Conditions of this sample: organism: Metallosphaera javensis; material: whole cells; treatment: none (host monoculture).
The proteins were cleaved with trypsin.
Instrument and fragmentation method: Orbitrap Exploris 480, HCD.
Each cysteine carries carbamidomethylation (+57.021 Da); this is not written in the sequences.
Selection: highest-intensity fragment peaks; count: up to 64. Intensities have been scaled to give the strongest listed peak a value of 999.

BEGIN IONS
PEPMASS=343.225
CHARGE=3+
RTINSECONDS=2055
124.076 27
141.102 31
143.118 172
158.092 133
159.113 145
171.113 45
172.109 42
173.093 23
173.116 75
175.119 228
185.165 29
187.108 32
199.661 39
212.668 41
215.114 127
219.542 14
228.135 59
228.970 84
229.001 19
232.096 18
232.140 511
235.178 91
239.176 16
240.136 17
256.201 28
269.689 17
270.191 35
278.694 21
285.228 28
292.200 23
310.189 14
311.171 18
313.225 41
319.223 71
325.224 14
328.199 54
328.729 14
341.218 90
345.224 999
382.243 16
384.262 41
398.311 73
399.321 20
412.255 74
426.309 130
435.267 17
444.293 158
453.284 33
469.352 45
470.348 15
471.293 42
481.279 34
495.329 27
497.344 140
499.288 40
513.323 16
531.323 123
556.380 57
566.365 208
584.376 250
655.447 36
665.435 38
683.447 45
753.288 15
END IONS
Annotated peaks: {"y1": 175.119, "y2": 232.140, "y3": 345.224, "y3^2": 173.116, "y4": 444.293, "y5": 531.323, "b3": 313.225, "b4": 426.309, "b5": 497.344, "b6": 584.376, "b7": 683.447, "y1-17": 158.092, "y2-17": 215.114, "y3-17": 328.199, "b6-18": 566.365, "b7-18": 665.435, "a3": 285.228, "a4": 398.311, "a5": 469.352, "a6": 556.380, "a7": 655.447, "LG-28 internal": 143.118, "SV-28 internal": 159.113, "LG internal": 171.113, "SV internal": 187.108}
What it could be:
1. VK[+14.0157]ALASVLGR - very likely
Monoisotopic mass: 1026.6550 Da; Share of listed intensity explained: 75%; Bond coverage: 7 of 9; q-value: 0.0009; Measured neutral mass: 1026.653 Da